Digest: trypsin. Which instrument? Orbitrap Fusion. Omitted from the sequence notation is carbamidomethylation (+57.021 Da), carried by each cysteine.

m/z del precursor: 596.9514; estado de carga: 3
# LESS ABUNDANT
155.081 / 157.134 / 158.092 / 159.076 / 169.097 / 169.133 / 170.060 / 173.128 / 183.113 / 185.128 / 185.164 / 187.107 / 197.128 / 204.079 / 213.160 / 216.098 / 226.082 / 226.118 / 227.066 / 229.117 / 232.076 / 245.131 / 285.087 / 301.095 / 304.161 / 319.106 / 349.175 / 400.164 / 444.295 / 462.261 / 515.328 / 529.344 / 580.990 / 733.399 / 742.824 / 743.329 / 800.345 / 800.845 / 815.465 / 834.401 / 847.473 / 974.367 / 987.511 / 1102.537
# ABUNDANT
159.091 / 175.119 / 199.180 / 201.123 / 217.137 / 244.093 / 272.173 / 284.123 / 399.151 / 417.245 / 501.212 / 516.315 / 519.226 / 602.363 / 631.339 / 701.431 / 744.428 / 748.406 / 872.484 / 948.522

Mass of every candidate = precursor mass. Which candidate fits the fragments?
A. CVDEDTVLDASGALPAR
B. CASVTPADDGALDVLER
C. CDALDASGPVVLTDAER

B = CASVTPADDGALDVLER. How many b and y ions does each candidate match? 1 for A, 13 for B and 2 for C.

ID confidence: secure
Ion assignments:
mz,ion
175.119,y1
631.339,y5
516.315,y4
744.428,y6
244.093,int. DGA
284.123,int. PAD
417.245,y3
872.484,y8
501.212,b5-H2O
519.226,b5
399.151,int. PADD
232.076,b2
319.106,b3
1102.537,y10
400.164,b4-H2O
301.095,b3-H2O
815.465,y7
158.092,y1-NH3
987.511,y9
204.079,a2
304.161,y2